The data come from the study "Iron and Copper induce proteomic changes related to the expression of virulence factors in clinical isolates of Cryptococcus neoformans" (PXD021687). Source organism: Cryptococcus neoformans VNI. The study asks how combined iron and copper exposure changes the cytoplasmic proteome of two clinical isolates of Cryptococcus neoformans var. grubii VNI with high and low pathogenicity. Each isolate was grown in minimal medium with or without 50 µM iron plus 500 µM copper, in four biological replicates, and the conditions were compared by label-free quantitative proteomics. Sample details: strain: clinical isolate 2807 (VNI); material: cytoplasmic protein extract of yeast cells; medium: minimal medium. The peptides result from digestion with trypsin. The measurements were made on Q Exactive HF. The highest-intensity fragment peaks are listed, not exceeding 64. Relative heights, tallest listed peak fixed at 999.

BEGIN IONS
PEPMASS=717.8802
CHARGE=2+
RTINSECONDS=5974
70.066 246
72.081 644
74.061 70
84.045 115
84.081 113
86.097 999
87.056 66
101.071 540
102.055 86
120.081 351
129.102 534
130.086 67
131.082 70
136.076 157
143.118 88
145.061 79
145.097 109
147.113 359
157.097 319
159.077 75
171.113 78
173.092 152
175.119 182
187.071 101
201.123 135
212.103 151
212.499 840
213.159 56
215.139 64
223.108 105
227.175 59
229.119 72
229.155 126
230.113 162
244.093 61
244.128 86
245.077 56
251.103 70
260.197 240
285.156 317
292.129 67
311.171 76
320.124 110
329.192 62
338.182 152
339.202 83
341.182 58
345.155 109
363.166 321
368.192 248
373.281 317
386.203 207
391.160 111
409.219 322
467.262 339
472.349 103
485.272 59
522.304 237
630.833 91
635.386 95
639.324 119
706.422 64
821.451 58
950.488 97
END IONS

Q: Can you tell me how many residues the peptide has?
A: 13 residues in total.

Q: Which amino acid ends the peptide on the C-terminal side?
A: R (arginine).

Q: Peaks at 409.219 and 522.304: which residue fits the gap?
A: For a gap of 113.085, the match is leucine or isoleucine (L/I), with residue mass 113.084.

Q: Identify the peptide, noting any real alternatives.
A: GVQTVEDAILAYR, probability 99%

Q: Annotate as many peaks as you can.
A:
72.081 V immonium
74.061 T immonium
84.045 E-H2O immonium
86.097 L/I immonium
101.071 Q immonium
102.055 E immonium
129.102 a2
136.076 Y immonium
157.097 b2
159.077 internal DA-CO
175.119 y1
187.071 internal DA
201.123 internal TV
212.103 internal QT-H2O
227.175 internal IL
229.119 internal VE
230.113 internal QT
245.077 internal ED
285.156 b3
338.182 y2
368.192 b4-H2O
386.203 b4
409.219 y3
467.262 b5-H2O
485.272 b5
522.304 y4
630.833 y11-H2O++
635.386 y5
706.422 y6
821.451 y7
950.488 y8